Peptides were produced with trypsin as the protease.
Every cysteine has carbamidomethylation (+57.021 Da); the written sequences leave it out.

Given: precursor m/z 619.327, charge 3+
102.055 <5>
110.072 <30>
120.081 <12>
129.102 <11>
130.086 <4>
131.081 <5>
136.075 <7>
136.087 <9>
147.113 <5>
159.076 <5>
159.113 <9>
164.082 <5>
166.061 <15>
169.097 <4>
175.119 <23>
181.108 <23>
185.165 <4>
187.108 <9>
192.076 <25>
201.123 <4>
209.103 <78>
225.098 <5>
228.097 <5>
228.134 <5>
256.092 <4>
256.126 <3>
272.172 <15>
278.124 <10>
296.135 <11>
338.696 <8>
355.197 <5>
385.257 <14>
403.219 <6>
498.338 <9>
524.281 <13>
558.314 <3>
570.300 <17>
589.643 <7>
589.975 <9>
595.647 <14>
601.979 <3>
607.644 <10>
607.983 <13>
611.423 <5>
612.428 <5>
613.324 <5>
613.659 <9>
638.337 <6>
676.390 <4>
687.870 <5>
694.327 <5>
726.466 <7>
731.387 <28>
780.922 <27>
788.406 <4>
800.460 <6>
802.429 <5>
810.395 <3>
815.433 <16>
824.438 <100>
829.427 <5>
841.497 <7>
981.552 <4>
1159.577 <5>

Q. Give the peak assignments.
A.
175.119  y1 +R
676.390  y5
338.696  y5++
403.219  y6++ +E
524.281  y8++ +LE
638.337  y10++ +VE
687.870  y11++ +V
731.387  y12++ +S
780.922  y13++ +V
824.438  y14++ +S
595.647  y15+++ +H
209.103  b2 +AH
296.135  b3 +S
558.314  y4-NH3
788.406  y6-NH3
1159.577  y9-NH3
815.433  y14-H2O++
278.124  b3-H2O
181.108  a2
613.324  precursor-H2O+++
159.113  int(SV-CO)
169.097  int(SV-H2O)
187.108  int(SV)
225.098  int(HS)
102.055  imm. E
110.072  imm. H
120.081  imm. F
613.659  precursor-H2O+++ M+1

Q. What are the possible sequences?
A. AHSVSVVELEETPFRR
How sure: 0.99
Other candidates: none